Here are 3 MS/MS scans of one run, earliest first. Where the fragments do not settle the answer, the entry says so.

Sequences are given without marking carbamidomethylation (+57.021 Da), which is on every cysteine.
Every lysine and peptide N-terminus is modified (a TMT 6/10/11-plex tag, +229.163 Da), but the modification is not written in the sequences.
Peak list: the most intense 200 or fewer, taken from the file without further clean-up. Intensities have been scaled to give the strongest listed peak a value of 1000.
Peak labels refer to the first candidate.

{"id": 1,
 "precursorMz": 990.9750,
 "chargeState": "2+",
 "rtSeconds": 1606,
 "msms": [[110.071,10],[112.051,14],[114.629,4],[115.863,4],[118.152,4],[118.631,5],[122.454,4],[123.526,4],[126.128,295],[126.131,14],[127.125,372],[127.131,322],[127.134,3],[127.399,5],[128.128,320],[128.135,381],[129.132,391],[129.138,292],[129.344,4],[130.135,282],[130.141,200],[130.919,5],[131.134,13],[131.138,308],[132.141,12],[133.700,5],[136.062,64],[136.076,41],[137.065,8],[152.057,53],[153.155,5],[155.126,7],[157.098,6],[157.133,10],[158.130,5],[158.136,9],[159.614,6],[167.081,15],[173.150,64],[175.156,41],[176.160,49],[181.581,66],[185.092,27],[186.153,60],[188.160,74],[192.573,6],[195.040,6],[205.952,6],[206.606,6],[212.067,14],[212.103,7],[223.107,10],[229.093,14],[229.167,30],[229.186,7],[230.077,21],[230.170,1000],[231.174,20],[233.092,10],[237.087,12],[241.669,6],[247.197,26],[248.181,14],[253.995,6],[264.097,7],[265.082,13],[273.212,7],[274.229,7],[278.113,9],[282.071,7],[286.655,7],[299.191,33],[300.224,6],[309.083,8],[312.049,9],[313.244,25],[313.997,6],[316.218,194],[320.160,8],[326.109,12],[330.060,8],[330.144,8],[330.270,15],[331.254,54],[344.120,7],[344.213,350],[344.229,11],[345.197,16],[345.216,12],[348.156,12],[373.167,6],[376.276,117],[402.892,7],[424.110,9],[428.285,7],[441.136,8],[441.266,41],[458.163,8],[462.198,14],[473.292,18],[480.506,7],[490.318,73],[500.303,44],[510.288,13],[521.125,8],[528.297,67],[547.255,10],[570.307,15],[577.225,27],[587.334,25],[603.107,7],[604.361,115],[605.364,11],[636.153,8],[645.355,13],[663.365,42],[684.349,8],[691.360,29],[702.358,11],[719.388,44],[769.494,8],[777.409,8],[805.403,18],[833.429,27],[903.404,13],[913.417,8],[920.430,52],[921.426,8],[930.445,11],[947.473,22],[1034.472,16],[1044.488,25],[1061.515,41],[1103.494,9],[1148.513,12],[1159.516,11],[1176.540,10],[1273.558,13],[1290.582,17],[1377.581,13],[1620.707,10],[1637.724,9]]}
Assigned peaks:
376.276  y1 +K
490.318  y2 +N
604.361  y3 +N
719.388  y4 +D
833.429  y5 +N
947.473  y6 +N
1061.515  y7 +N
1176.540  y8 +D
1290.582  y9 +N
1637.724  y12 +PSY
344.213  b1 +N
441.266  b2 +P
528.297  b3 +S
691.360  b4 +Y
805.403  b5 +N
920.430  b6 +D
1034.472  b7 +N
1148.513  b8 +N
1377.581  b10 +ND
473.292  y2-NH3
587.334  y3-NH3
702.358  y4-NH3
930.445  y6-NH3
1044.488  y7-NH3
1159.516  y8-NH3
1273.558  y9-NH3
1620.707  y12-NH3
510.288  b3-H2O
903.404  b6-NH3
316.218  a1
500.303  a3
663.365  a4
777.409  a5
157.098  PS-CO internal
167.081  PS-H2O internal
185.092  PS internal
229.093  NN internal
230.077  ND internal
278.113  YN internal
330.144  PSY-H2O internal
344.120  NDN internal
348.156  PSY internal
458.163  NDNN internal
462.198  PSYN internal
577.225  PSYND internal
136.076  imm Y
230.170  tag ion
126.128  reporter ion
126.131  reporter ion
127.125  reporter ion
127.131  reporter ion
127.134  reporter ion
128.128  reporter ion
128.135  reporter ion
129.132  reporter ion
129.138  reporter ion
130.135  reporter ion
130.141  reporter ion
131.134  reporter ion
131.138  reporter ion
132.141  reporter ion isotope
231.174  tag ion isotope
345.216  b1 isotope
605.364  y3 isotope
921.426  b6 isotope
Top hit: NPSYNDNNNDNNK - 99%
Elemental formula: C75[13C]8H127N23[15N]2O31 | Calculated monoisotopic mass: 1979.9339 Da | Explained intensity: 84% | Precursor neutral mass: 1979.935 Da

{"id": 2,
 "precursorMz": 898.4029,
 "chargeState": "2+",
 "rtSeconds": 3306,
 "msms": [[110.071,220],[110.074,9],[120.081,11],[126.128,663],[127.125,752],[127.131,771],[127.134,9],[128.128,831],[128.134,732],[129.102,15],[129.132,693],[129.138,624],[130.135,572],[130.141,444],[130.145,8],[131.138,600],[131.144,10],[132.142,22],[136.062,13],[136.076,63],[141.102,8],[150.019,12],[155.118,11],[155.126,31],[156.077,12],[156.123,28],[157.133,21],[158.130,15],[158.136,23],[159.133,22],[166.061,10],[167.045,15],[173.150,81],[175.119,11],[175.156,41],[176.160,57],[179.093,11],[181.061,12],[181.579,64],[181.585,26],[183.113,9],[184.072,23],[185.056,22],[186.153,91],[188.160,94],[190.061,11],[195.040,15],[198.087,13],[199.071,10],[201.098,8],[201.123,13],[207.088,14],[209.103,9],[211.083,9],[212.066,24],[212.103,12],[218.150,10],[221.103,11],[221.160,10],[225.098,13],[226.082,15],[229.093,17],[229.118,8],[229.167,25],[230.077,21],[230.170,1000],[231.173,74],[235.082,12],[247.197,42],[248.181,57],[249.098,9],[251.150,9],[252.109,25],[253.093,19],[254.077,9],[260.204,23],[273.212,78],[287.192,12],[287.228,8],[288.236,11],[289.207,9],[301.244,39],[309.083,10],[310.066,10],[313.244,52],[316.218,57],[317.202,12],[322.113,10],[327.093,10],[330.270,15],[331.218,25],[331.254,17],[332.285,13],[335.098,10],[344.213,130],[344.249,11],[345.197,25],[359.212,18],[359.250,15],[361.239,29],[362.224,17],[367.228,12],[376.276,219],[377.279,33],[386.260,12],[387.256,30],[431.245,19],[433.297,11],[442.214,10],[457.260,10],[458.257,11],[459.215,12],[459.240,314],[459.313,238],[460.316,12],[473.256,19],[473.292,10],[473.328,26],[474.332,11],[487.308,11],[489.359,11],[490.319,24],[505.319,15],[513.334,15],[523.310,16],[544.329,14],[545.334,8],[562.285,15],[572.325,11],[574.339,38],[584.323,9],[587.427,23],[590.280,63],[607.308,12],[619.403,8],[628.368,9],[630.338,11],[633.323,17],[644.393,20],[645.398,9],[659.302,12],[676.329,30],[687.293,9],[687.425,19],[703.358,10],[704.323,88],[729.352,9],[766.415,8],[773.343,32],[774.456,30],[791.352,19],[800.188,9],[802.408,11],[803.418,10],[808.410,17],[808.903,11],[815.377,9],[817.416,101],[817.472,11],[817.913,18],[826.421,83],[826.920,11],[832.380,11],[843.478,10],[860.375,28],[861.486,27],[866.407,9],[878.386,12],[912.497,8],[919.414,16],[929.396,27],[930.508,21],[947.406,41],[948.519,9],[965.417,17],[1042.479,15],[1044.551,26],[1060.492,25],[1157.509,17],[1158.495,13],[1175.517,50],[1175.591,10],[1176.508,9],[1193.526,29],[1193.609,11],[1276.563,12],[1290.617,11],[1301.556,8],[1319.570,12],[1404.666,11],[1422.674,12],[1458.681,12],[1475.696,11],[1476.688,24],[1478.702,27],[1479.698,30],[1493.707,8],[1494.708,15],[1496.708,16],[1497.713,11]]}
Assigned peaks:
376.276  y1 +K
523.310  y2 +M(ox)
344.213  b1 +N
459.240  b2 +D
590.280  b3 +M
704.323  b4 +N
791.352  b5 +S
359.250  y1-NH3
459.313  y2-CH4SO
574.339  y3-CH4SO
687.425  y4-CH4SO
774.456  y5-CH4SO
442.214  b2-NH3
687.293  b4-NH3
773.343  b5-H2O
860.375  b6-H3PO4
947.406  b7-H3PO4
1060.492  b8-H3PO4
1175.517  b9-H3PO4
316.218  a1
431.245  a2
562.285  a3
676.329  a4
866.407  precursor-CH4SO^2+
230.170  tag ion
126.128  reporter ion
127.125  reporter ion
127.131  reporter ion
127.134  reporter ion
128.128  reporter ion
128.134  reporter ion
129.132  reporter ion
129.138  reporter ion
130.135  reporter ion
130.141  reporter ion
130.145  reporter ion
131.138  reporter ion
131.144  reporter ion
132.142  reporter ion isotope
231.173  tag ion isotope
377.279  y1 isotope
460.316  y2-CH4SO isotope
Top hit: NDMNSS(ph)SLDM(ox)K - 50%; NDMNSSS(ph)LDM(ox)K - 40%; NDMNS(ph)SSLDM(ox)K - 5%
Precursor neutral mass: 1794.791 Da

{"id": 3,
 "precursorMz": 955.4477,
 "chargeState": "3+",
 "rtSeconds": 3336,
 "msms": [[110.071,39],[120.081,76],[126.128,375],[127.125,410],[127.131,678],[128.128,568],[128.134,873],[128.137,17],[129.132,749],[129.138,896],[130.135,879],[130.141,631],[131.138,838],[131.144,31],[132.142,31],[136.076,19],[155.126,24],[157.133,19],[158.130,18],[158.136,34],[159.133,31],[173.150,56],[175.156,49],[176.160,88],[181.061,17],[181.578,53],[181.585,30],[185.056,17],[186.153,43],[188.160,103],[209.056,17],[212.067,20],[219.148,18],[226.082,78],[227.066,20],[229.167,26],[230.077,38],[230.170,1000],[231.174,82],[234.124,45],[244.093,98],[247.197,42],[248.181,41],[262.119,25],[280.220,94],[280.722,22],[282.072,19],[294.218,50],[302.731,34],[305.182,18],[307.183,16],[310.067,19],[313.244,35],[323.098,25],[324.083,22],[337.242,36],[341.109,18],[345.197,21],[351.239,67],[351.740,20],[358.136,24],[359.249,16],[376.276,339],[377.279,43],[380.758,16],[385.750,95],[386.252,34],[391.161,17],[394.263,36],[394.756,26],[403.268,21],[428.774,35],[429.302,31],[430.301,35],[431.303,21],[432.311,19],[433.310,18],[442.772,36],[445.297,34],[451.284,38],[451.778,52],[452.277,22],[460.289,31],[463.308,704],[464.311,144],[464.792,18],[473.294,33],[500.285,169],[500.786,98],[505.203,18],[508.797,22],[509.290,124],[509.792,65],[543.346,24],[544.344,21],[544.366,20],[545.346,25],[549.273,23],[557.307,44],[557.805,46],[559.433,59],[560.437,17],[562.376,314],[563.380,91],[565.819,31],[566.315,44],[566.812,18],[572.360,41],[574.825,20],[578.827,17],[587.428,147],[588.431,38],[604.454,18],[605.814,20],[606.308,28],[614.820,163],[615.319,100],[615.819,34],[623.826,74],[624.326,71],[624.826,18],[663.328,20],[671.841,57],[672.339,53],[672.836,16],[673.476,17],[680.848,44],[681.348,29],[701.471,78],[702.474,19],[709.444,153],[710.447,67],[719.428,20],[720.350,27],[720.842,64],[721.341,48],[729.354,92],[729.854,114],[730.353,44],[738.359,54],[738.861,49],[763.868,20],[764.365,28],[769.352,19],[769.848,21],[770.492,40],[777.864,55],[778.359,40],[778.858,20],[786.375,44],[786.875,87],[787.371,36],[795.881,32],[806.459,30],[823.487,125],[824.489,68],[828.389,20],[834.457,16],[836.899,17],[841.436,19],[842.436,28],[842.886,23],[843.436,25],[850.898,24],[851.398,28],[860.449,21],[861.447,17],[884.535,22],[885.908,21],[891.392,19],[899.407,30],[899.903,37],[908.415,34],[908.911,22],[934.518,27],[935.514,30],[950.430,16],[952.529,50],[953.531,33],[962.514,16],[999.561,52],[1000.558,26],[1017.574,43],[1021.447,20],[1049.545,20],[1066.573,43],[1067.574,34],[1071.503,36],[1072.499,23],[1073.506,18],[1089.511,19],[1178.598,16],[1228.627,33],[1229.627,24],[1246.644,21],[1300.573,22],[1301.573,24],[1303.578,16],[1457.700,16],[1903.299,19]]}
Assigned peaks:
376.276  y1 +K
463.308  y2 +S
562.376  y3 +V
709.444  y4 +F
823.487  y5 +N
952.529  y6 +E
1066.573  y7 +N
587.428  b1 +K
294.218  b1^2+
701.471  b2 +N
351.239  b2^2+
549.273  b5^2+ +S(ph)ND
359.249  y1-NH3
445.297  y2-H2O
544.366  y3-H2O
545.346  y3-NH3
806.459  y5-NH3
934.518  y6-H2O
1049.545  y7-NH3
1178.598  y8-NH3
770.492  b3-H3PO4
385.750  b3-H3PO4^2+
884.535  b4-H3PO4
442.772  b4-H3PO4^2+
999.561  b5-H3PO4
500.285  b5-H3PO4^2+
557.307  b6-H3PO4^2+
1228.627  b7-H3PO4
614.820  b7-H3PO4^2+
671.841  b8-H3PO4^2+
1457.700  b9-H3PO4
729.354  b9-H3PO4^2+
786.375  b10-H3PO4^2+
850.898  b11-H3PO4^2+
559.433  a1
673.476  a2
226.082  NE-H2O internal
230.077  ND internal
234.124  NF-CO internal
244.093  NE internal
262.119  NF internal
358.136  NEN internal
391.161  ENF internal
505.203  NENF internal
120.081  imm F
230.170  tag ion
126.128  reporter ion
127.125  reporter ion
127.131  reporter ion
128.128  reporter ion
128.134  reporter ion
128.137  reporter ion
129.132  reporter ion
129.138  reporter ion
130.135  reporter ion
130.141  reporter ion
131.138  reporter ion
131.144  reporter ion
132.142  reporter ion isotope
231.174  tag ion isotope
351.740  b2^2+ isotope
377.279  y1 isotope
386.252  b3-H3PO4^2+ isotope
464.311  y2 isotope
500.786  b5-H3PO4^2+ isotope
557.805  b6-H3PO4^2+ isotope
560.437  a1 isotope
563.380  y3 isotope
588.431  b1 isotope
615.319  b7-H3PO4^2+ isotope
615.819  b7-H3PO4^2+ 2nd isotope
672.339  b8-H3PO4^2+ isotope
672.836  b8-H3PO4^2+ 2nd isotope
702.474  b2 isotope
710.447  y4 isotope
729.854  b9-H3PO4^2+ isotope
730.353  b9-H3PO4^2+ 2nd isotope
824.489  y5 isotope
851.398  b11-H3PO4^2+ isotope
935.514  y6-H2O isotope
953.531  y6 isotope
1000.558  b5-H3PO4 isotope
1067.574  y7 isotope
1229.627  b7-H3PO4 isotope
Top hit: KNS(ph)NDNDNDNENENFVSK - 99%
Elemental formula: C106[13C]12H186N30[15N]3O47P | Calculated monoisotopic mass: 2863.3230 Da | Explained intensity: 78% | Precursor neutral mass: 2863.321 Da

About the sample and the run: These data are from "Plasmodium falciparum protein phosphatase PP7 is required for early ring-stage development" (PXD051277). The sample was prepared from Plasmodium falciparum 3D7. The study examines the role of the calcium-dependent phosphatase PP7 in asexual blood-stage Plasmodium falciparum using a rapamycin-inducible DiCre gene disruption line. Schizonts from vehicle (DMSO) and rapamycin-treated PP7-HA:loxP parasites (five replicates each) were pooled into one TMT10plex set for phosphoproteomics, so each run mixes both conditions. Protease used: trypsin. Acquired on Orbitrap Eclipse with HCD.